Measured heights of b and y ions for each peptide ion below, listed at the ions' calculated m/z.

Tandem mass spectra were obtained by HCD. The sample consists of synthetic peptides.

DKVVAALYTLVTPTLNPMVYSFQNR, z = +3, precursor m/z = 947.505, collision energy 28
175.119=60 "y1"
244.129=40 "b2"
289.162=30 "y2"
343.198=80 "b3"
417.220=60 "y3"
442.266=60 "b4"
481.271=40 "b9²⁺"
513.303=60 "b5"
564.289=90 "y4"
571.277=260 "y9²⁺"
584.340=90 "b6"
628.298=40 "y10²⁺"
637.871=80 "b12²⁺"
651.321=200 "y5"
697.424=190 "b7"
783.890=180 "y13²⁺"
814.384=579 "y6"
834.414=90 "y14²⁺"
860.488=110 "b8"
913.453=310 "y7"
961.535=130 "b9"
1044.493=170 "y8"
1074.619=170 "b10"
1141.546=999 "y9"
1173.688=200 "b11"
1255.589=370 "y10"
1274.735=210 "b12"
1276.677=40 "b23²⁺"
1368.673=70 "y11"
1469.721=30 "y12"
1566.773=260 "y13"
1585.920=30 "b15"
1667.821=50 "y14"
1699.963=50 "b16"

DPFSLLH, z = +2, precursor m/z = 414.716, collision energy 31
156.077=999 "y1"
213.087=190 "b2"
269.161=310 "y2"
308.676=20 "y5²⁺"
357.203=250 "y6²⁺"
360.155=50 "b3"
382.245=100 "y3"
447.187=20 "b4"
469.277=480 "y4"
616.345=340 "y5"
713.398=30 "y6"

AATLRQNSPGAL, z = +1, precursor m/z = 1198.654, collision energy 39
143.081=200 "b2"
244.129=999 "b3"
357.213=738 "y4"
513.314=661 "b5"
641.373=123 "b6"
755.416=123 "b7"
842.448=261 "y8"
955.532=108 "y9"

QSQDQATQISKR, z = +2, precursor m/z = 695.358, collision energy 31
175.119=476 "y1"
216.098=285 "b2"
303.214=190 "y2"
390.246=809 "y3"
459.183=285 "b4"
503.330=380 "y4"
587.812=428 "y10²⁺"
631.328=190 "y11²⁺"
631.389=143 "y5"
732.436=951 "y6"
803.473=999 "y7"
931.532=809 "y8"
1046.559=714 "y9"
1174.617=285 "y10"

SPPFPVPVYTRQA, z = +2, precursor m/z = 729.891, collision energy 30
185.092=350 "b2"
282.145=280 "b3"
417.727=90 "y7²⁺"
429.213=320 "b4"
515.788=60 "y9²⁺"
526.266=20 "b5"
589.322=30 "y10²⁺"
625.334=110 "b6"
637.848=40 "y11²⁺"
638.326=80 "y5"
686.375=500 "y12²⁺"
834.447=519 "y7"
933.515=50 "y8"
1030.568=999 "y9"
1177.636=140 "y10"
1274.689=619 "y11"

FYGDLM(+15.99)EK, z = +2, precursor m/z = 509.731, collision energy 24
311.139=170 "b2"
368.160=10 "b3"
423.191=20 "y3"
436.197=50 "y7²⁺"
483.187=10 "b4"
536.275=60 "y4"
651.302=40 "y5"
708.323=999 "y6"
871.387=210 "y7"

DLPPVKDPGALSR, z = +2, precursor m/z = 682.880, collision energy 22
229.118=20 "b2"
326.171=20 "b3"
520.298=10 "y10²⁺"
568.825=999 "y11²⁺"
600.346=350 "y6"
625.367=380 "y12²⁺"
650.387=10 "b6"
715.373=30 "y7"
765.414=260 "b7"
843.468=20 "y8"
1039.589=60 "y10"

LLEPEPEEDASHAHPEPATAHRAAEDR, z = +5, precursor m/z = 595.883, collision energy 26
175.119=60 "y1"
227.175=430 "b2"
290.146=60 "y2"
356.218=150 "b3"
398.871=60 "y11³⁺"
474.236=100 "y13³⁺"
490.226=10 "y4"
519.922=20 "y14³⁺"
543.601=30 "y15³⁺"
549.276=10 "y10²⁺"
582.313=30 "b5"
589.287=30 "y16³⁺"
597.802=190 "y11²⁺"
618.298=60 "y17³⁺"
641.977=90 "y18³⁺"
662.324=20 "y12²⁺"
680.319=200 "y19³⁺"
684.317=290 "b19³⁺"
710.850=190 "y13²⁺"
723.334=210 "y20³⁺"
766.348=50 "y21³⁺"
778.355=20 "b14²⁺"
779.379=60 "y14²⁺"
798.699=999 "y22³⁺"
808.409=80 "b7"
814.898=30 "y15²⁺"
841.713=60 "y23³⁺"
874.064=30 "y24³⁺"
883.427=10 "y16²⁺"

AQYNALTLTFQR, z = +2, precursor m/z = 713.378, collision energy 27
175.119=80 "y1"
200.103=999 "b2"
303.178=90 "y2"
363.166=150 "b3"
450.246=190 "y3"
477.209=80 "b4"
548.246=230 "b5"
551.294=420 "y4"
613.830=40 "y10²⁺"
661.330=70 "b6"
664.378=350 "y5"
762.378=30 "b7"
765.425=829 "y6"
878.509=579 "y7"
949.547=310 "y8"
1063.589=400 "y9"
1226.653=559 "y10"

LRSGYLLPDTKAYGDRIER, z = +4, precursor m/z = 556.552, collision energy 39
175.119=470 "y1"
270.192=60 "b2"
287.177=130 "y4²⁺"
289.158=20 "b5²⁺"
304.162=40 "y2"
327.170=40 "y8³⁺"
345.700=20 "b6²⁺"
357.224=20 "b3"
369.868=20 "y9³⁺"
373.201=40 "y6²⁺"
403.551=40 "y10³⁺"
414.246=80 "b4"
417.246=100 "y3"
441.893=20 "y11³⁺"
454.733=120 "y7²⁺"
474.244=180 "y12³⁺"
490.251=509 "y8²⁺"
554.299=230 "y9²⁺"
573.347=130 "y4"
577.309=899 "b5"
604.823=959 "y10²⁺"
690.393=999 "b6"
710.863=879 "y12²⁺"
745.395=20 "y6"
767.405=30 "y13²⁺"
803.477=160 "b7"
908.458=20 "y7"
979.496=20 "y8"
1015.557=50 "b9"

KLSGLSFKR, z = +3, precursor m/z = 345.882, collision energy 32
175.119=480 "y1"
225.645=50 "y3²⁺"
242.186=20 "b2"
269.161=150 "y4²⁺"
303.214=310 "y2"
325.703=60 "y5²⁺"
354.214=180 "y6²⁺"
386.240=70 "b4"
397.730=210 "y7²⁺"
450.282=420 "y3"
454.272=50 "y8²⁺"
499.324=20 "b5"
537.314=999 "y4"
650.398=130 "y5"
707.420=380 "y6"
794.452=559 "y7"

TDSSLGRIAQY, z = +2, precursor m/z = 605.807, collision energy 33
182.081=460 "y1"
217.082=879 "b2"
304.114=150 "b3"
310.140=100 "y2"
359.180=20 "b7²⁺"
381.177=30 "y3"
391.146=60 "b4"
410.737=10 "y7²⁺"
415.722=20 "b8²⁺"
451.241=20 "b9²⁺"
504.230=20 "b5"
515.270=30 "b10²⁺"
650.362=60 "y5"
707.383=999 "y6"
717.353=210 "b7"
820.468=470 "y7"
830.437=130 "b8"
901.474=400 "b9"
907.500=509 "y8"
994.532=899 "y9"
1029.532=260 "b10"
1109.559=100 "y10"

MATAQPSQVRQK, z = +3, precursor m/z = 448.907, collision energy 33
147.113=40 "y1"
203.085=140 "b2"
304.133=40 "b3"
373.219=20 "y6²⁺"
421.746=350 "y7²⁺"
431.272=60 "y3"
485.775=40 "y8²⁺"
521.294=60 "y9²⁺"
530.341=50 "y4"
571.817=100 "y10²⁺"
607.336=90 "y11²⁺"
658.399=90 "y5"
745.432=120 "y6"
842.484=999 "y7"
970.543=60 "y8"
1041.580=30 "y9"